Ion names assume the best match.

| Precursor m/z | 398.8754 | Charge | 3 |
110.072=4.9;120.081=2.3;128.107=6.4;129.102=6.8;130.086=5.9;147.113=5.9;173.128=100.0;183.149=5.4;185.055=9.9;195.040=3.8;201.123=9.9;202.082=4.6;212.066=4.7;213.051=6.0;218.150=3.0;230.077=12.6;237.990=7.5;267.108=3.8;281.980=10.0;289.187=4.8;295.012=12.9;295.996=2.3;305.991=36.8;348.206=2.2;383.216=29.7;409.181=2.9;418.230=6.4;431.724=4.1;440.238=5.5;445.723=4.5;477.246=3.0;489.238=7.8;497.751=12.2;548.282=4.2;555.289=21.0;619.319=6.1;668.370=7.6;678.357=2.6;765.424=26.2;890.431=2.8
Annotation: 147.113 (y1 +K); 218.150 (y2 +A); 289.187 (y3 +A); 418.230 (y4 +E); 555.289 (y5 +H); 668.370 (y6 +L); 765.424 (y7 +P); 383.216 (y7^2); 440.238 (y8^2 +N); 497.751 (y9^2 +D); 201.123 (b2 +SI); 489.238 (b9^2); 129.102 (y1-H2O); 130.086 (y1-NH3); 431.724 (y8-NH3^2); 173.128 (a2); 202.082 (int. DN-CO); 230.077 (int. DN); 267.108 (int. HE); 348.206 (int. PLH); 409.181 (int. HEAA); 477.246 (int. PLHE); 548.282 (int. PLHEA); 619.319 (int. PLHEAA); 110.072 (immonium H)
Possible peptides:
1) SIDNPLHEAAK - very strong
Molecular formula: C51H83N15O18
Calculated mass: 1193.6041 Da
Mass error: +0.3 ppm
Share of listed intensity explained: 72%
Cleavages seen: 9 of 10
From protein: Osteoclast-stimulating factor 1 (OSTF1, Q92882)
Protein positions: 72-82
Organism: Homo sapiens
Residues whose order the peaks leave open: S1-I2

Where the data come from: Source organism: Homo sapiens. Fragmentation was carried out by HCD.